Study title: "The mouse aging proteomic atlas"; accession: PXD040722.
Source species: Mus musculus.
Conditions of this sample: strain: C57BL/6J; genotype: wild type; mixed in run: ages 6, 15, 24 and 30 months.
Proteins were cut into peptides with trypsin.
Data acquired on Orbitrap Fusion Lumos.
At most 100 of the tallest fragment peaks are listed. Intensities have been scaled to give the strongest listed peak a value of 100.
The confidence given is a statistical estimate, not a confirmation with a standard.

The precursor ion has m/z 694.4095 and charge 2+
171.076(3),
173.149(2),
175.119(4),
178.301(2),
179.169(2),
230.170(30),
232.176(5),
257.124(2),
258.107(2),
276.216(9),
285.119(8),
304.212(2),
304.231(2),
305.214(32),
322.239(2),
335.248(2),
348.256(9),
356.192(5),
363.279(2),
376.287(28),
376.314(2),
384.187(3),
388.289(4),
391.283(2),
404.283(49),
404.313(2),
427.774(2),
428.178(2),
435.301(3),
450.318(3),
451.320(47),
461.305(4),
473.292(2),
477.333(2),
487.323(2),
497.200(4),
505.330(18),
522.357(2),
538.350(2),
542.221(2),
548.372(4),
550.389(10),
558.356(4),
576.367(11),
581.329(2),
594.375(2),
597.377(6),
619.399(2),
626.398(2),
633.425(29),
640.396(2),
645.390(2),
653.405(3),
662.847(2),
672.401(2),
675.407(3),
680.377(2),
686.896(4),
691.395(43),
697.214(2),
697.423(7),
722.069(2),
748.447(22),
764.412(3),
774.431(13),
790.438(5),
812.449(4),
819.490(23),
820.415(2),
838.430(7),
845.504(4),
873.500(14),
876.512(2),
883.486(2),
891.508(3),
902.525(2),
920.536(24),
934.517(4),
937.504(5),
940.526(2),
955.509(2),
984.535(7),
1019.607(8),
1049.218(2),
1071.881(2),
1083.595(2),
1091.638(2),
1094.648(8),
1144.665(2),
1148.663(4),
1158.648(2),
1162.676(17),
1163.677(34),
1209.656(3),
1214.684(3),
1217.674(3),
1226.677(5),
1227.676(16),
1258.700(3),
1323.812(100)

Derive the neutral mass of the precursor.
1386.804 Da, where the mass equals 2 times (m/z − 1.00728).

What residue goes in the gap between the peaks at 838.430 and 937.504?
The residue mass of valine (V) is 99.068, which matches the gap of 99.074.

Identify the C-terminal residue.
K, that is, lysine.

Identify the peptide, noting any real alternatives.
(+304.21)-VTADM(+15.99)VK(+304.21) (prob. 99%)

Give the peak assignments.
cleaved tag 305.214
a1 376.287
b1 404.283
y1 451.320
a2 477.333
b2-H2O 487.323
b2 505.330
a3 548.372
y2 550.389
b3-H2O 558.356
b3 576.367
y3-CH4SO 633.425
b4 691.395
y3 697.423
y4-CH4SO 748.447
b5-CH4SO 774.431
y4 812.449
y5-CH4SO 819.490
b5-H2O 820.415
b5 838.430
b6-CH4SO 873.500
y5 883.486
y6-CH4SO 920.536
b6 937.504
y6 984.535

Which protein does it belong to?
Laminin subunit beta-1 (Lamb1, P02469), residues 1590 to 1596.

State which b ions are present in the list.
b1, b2, b3, b4, b5 and b6.

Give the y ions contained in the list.
y1, y2, y3, y4, y5 and y6.

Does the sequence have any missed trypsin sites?
No site was missed.